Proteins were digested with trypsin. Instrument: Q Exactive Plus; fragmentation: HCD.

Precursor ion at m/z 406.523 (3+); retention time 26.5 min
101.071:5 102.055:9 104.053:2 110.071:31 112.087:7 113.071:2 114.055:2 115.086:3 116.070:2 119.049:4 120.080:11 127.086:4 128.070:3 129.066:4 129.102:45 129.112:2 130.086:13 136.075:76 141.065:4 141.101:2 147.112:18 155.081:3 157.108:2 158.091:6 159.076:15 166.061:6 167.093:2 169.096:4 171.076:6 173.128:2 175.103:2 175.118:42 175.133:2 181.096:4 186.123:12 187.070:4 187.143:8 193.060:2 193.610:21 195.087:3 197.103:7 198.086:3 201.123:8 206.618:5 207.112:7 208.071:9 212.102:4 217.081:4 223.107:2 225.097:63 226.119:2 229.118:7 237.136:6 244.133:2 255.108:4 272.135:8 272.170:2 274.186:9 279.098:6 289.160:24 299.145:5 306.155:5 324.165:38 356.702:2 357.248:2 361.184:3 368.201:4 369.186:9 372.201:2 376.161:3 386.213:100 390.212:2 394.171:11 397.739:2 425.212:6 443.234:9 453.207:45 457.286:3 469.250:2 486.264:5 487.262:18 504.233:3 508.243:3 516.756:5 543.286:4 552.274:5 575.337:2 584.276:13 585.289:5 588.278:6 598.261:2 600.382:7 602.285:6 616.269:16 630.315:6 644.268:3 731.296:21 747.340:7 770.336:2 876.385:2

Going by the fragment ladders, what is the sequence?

A neutral mass of 1216.547 Da follows from the precursor at m/z 406.523 with charge 3+.

From a start of water plus a proton (19.018), the y ions read from the C-terminal end:
y1 175.118: +156.100 = R
y2 289.160: +114.042 = N
y3 386.213: +97.053 = P
y4 487.262: +101.049 = T
y5 602.285: +115.023 = D
The gap from the last y ion to the whole peptide (MH+) is 615.27, which corresponds to an unresolved gap

Here is the b series, read from the N-terminus and starting from a proton (1.007):
b2 225.097: +224.090 = a mass that would fit H + S
b3 324.165: +99.068 = V
b4 453.207: +129.042 = E
b5 616.269: +163.062 = Y
b6 731.296: +115.027 = D

That gives <gap 224.090>VEYDTPNR; these steps do not settle the rest.

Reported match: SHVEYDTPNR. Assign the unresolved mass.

224.090 = SH (calculated 224.091)
The whole peptide comes to 1216.547 Da, against 1216.547 measured.

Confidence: 99%
Fragment matches:
- y3, 386.213
- imm(Y), 136.075
- b2, 225.097
- b4, 453.207
- y1, 175.118
- b3, 324.165
- imm(H), 110.071
- y2, 289.160
- b6, 731.296
- y3++, 193.610
- y4, 487.262
- b5, 616.269
- y5-H2O, 584.276
- imm(E), 102.055
- y3-NH3, 369.186
- internal VE-CO, 201.123
- y2-NH3, 272.135
- a2, 197.103
- internal VE, 229.118
- imm(R-NH3), 112.087
- y6-H2O, 747.340
- y1-NH3, 158.091
- internal HV, 237.136
- a4, 425.212
- internal YD, 279.098
- a5, 588.278
- y5, 602.285
- b3-H2O, 306.155
- y3-H2O, 368.201
- internal PN, 212.102
- internal DT, 217.081
- y4++, 244.133
- b5-H2O, 598.261
- y7-H2O, 876.385
- y4-H2O, 469.250
- imm(R), 129.112
- y1-H2O, 157.108